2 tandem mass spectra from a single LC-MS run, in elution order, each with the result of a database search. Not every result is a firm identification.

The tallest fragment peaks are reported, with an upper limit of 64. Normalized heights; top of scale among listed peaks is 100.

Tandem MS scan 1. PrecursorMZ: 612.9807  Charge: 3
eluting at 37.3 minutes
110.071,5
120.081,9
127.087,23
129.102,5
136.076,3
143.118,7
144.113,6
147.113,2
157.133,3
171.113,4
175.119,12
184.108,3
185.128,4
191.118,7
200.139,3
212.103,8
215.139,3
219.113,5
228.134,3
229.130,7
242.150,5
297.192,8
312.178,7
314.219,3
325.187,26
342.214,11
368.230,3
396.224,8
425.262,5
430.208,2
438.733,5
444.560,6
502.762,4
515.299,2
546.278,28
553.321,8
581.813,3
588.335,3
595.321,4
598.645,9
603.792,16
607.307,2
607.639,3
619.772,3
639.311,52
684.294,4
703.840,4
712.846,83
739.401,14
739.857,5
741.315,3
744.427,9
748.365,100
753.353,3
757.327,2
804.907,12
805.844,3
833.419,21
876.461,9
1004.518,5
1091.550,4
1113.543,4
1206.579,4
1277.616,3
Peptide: [Carbamyl]-KGIAFADSGAHWQLHR
P(correct): 99%
Elemental formula: C82H121N27O22 | Matched intensity: 82% | Taxon: Homo sapiens | Measured neutral mass: 1835.920 Da
Ion assignments: 110.071: Imm-H, 120.081: Imm-F, 143.118: internal-GI-CO, 144.113: a1+, 157.133: internal-IA-CO, 171.113: internal-GI, 175.119: y1+, 185.128: internal-IA, 191.118: internal-AF-CO, 212.103: b2-NH3+, 219.113: internal-AF, 229.130: b2+, 242.150: internal-QL, 312.178: y2+, 314.219: a3+, 325.187: b3-NH3+, 342.214: b3+, 396.224: b4-NH3+, 425.262: y3+, 438.733: y6++, 502.762: y8++, 546.278: y9++, 553.321: y4+, 603.792: y10++, 607.307: parent-NH3+++, 607.639: parent-NH3+++ 13C, 639.311: y11++, 703.840: y12-H2O++, 712.846: y12++, 739.401: y5+, 739.857: y13-NH3++, 748.365: y13++, 804.907: y14++, 833.419: b8+, 876.461: y6+, 1004.518: y8+, 1091.550: y9+, 1206.579: y10+, 1277.616: y11+

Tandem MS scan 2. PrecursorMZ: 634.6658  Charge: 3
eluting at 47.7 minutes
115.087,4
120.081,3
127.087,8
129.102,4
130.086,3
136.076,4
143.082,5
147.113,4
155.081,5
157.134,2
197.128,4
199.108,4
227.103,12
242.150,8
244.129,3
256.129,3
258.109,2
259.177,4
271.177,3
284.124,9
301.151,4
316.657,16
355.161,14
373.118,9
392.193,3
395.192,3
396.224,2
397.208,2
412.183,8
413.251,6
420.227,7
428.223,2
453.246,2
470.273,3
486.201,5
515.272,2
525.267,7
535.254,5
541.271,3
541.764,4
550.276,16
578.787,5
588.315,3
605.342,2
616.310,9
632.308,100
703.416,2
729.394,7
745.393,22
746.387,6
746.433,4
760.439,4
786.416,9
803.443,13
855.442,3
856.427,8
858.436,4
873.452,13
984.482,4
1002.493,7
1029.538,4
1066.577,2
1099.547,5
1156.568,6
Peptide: [Carbamyl]-AAVKGYLGPEQLPDC[Carbamidomethyl]LK
P(correct): 80%
Alternatives: AAVK[Carbamyl]GYLGPEQLPDC[Carbamidomethyl]LK (20%)
Taxon: Homo sapiens | Measured neutral mass: 1900.976 Da
Ion assignments for the leading candidate: 127.087: internal-GP-CO, 129.102: y1-H2O+, 130.086: y1-NH3+, 136.076: Imm-Y, 147.113: y1+, 155.081: internal-GP, 199.108: internal-PE-CO, 227.103: internal-PE, 242.150: internal-QL, 258.109: internal-EQ, 284.124: internal-GPE, 316.657: y5++, 355.161: internal-PEQ, 373.118: internal-PDC[Carbamidomethyl], 396.224: b4-NH3+, 397.208: internal-LGPE, 412.183: internal-GPEQ, 413.251: b4+, 420.227: y3+, 428.223: y7-H2O++, 453.246: b5-NH3+, 470.273: b5+, 486.201: internal-LPDC[Carbamidomethyl], 515.272: b10++, 535.254: y4+, 541.271: y9-H2O++, 541.764: y9-NH3++, 550.276: y9++, 578.787: y10++, 616.310: b6-NH3+, 632.308: y5+, 729.394: b7-NH3+, 745.393: y6+, 786.416: b8-NH3+, 803.443: b8+, 855.442: y7-H2O+, 856.427: y7-NH3+, 873.452: y7+, 984.482: y8-H2O+, 1002.493: y8+, 1029.538: b10+, 1099.547: y9+, 1156.568: y10+

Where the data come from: The sample is from Homo sapiens. Recorded for this sample: clinical group: histologically normal; time: adult; material: adrenal gland; extract: SDS-PAGE gel protein fractionation; method: gel fractionation, LTQ Orbitrap Velos; fraction: 12. The digesting enzyme was trypsin. Precursor fragmentation: HCD.